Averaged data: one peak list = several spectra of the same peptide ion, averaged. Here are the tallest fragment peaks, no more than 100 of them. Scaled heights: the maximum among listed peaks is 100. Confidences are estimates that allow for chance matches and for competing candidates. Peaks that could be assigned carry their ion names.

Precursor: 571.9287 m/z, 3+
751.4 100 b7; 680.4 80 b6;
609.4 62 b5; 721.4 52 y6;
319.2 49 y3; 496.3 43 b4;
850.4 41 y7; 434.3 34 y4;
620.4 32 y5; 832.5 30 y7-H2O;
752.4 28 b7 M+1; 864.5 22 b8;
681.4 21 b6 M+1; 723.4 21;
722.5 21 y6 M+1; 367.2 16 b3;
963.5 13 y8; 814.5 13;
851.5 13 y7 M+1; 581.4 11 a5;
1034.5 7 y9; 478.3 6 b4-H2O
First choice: HNDELAALETWDN(+0.98)GK
Chance of being right: 99%
Molecular formula: C73H108N20O28; Backbone bonds with an ion: 10 of 14; Order taken from the database: H1-D3, N13-K15

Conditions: The origin of the sample is Zea mays. Fragmentation used: HCD. MS2 resolution: low (0.5 m/z tolerance).